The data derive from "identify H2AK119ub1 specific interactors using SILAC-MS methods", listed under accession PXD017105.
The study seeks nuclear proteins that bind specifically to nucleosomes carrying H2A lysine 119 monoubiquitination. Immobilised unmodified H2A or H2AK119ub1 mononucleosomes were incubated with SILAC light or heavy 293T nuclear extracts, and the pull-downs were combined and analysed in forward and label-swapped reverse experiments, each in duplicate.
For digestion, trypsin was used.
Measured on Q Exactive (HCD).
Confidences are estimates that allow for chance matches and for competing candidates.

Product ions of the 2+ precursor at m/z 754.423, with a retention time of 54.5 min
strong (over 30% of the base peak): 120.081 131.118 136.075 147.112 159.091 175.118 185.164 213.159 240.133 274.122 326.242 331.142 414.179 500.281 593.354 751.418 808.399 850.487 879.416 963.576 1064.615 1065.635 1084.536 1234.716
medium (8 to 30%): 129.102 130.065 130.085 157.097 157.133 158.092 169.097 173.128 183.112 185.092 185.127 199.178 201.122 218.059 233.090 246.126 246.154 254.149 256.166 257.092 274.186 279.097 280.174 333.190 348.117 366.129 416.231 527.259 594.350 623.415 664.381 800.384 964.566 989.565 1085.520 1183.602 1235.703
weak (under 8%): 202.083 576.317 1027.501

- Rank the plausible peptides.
  IC(+57.02)GLTLVSAPHLAR (confidence 99%)

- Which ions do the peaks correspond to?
  175.118,y1
246.154,y2
593.354,y5
664.381,y6
751.418,y7
850.487,y8
963.576,y9
1064.615,y10
1234.716,y12
274.122,b2
331.142,b3
158.092,y1-NH3
576.317,y5-NH3
527.259,b5-H2O
246.126,a2